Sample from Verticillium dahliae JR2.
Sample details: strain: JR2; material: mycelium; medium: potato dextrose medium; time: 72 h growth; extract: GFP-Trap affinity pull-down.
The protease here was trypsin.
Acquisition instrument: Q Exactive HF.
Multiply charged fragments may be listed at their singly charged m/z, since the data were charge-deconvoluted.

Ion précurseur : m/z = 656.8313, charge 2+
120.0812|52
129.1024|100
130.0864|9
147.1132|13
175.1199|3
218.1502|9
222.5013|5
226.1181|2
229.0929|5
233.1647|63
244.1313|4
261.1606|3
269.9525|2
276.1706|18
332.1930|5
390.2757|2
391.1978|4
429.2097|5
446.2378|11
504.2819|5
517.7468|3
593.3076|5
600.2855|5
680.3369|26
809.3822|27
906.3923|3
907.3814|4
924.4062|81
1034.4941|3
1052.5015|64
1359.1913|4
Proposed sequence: LFKDESFNNAK
Est. probability: 0.99
Modifications: none; Molecular formula: C59H89N15O19; Bonds covered: 10 of 10; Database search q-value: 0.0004; Protein match: Pyruvate decarboxylase (BJF96_g10023, A0A2J8D0J1); Location: 531-541; Species: Verticillium dahliae; Observed mass: 1311.648 Da; Residues whose order the peaks leave open: none
Annotation:
120.0812|52 immonium F
129.1024|100 y1-H2O
130.0864|9 y1-NH3
147.1132|13 y1
175.1199|3 ?
218.1502|9 y2
222.5013|5 ?
226.1181|2 ?
229.0929|5 internal-NN
233.1647|63 a2
244.1313|4 internal-KD
261.1606|3 b2
269.9525|2 ?
276.1706|18 internal-FK
332.1930|5 y3
390.2757|2 ?
391.1978|4 internal-FKD
429.2097|5 y4-NH3
446.2378|11 y4
504.2819|5 b4
517.7468|3 y9-H2O²⁺
593.3076|5 y5
600.2855|5 y10²⁺
680.3369|26 y6
809.3822|27 y7
906.3923|3 y8-H2O
907.3814|4 y8-NH3
924.4062|81 y8
1034.4941|3 y9-H2O
1052.5015|64 y9
1359.1913|4 ?